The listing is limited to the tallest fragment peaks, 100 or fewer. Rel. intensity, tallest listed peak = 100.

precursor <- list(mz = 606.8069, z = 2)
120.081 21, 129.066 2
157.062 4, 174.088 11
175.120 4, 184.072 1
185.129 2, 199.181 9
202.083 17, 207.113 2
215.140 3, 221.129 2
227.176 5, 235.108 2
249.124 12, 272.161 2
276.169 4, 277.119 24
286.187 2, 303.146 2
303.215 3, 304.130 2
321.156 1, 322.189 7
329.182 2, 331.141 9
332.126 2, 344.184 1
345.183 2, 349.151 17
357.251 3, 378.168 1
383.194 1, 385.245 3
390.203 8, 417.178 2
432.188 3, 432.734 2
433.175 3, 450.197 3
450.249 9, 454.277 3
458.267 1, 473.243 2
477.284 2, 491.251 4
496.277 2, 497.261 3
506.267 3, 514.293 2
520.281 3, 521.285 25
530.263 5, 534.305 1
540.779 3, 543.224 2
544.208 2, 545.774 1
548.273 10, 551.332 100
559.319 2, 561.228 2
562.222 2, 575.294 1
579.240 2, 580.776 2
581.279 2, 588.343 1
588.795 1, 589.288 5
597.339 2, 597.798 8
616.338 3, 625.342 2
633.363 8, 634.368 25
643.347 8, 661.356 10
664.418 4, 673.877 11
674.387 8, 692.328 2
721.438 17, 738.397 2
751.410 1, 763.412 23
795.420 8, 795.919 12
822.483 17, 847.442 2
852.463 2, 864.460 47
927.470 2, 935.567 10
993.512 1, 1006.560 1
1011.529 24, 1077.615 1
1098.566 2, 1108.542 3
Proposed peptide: NSFTELAQFR (prob. 0.99)
Theoretical neutral mass: 1211.5935 Da
Explained intensity: 46%
Bonds covered: 9 of 9
Source protein: Stromelysin-2 (MMP10, P09238)
Location: 240-249
Organism: Homo sapiens
Observed mass: 1211.599 Da
Order not fixed by the main ion series: none
Peak annotations:
  120.081 Imm-F
  174.088 a2
  175.120 y1
  184.072 b2-H2O
  185.129 int. LA
  202.083 b2
  207.113 int. SF-CO
  221.129 int. FT-CO
  235.108 int. SF
  249.124 int. FT
  321.156 a3
  322.189 y2
  331.141 b3-H2O
  332.126 b3-NH3
  344.184 int. TEL
  349.151 b3
  378.168 int. FTE
  432.188 b4-H2O
  432.734 y7++
  433.175 b4-NH3
  450.197 b4
  450.249 y3
  491.251 int. FTEL
  497.261 y8-H2O++
  506.267 y8++
  521.285 y4
  540.779 y9-H2O++
  561.228 b5-H2O
  579.240 b5
  597.798 precursor-H2O++
  634.368 y5
  692.328 b6
  763.412 y6
  864.460 y7
  993.512 y8-H2O
  1011.529 y8
  1098.566 y9

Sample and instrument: Material from Homo sapiens was analysed. Tandem mass spectra were obtained by HCD.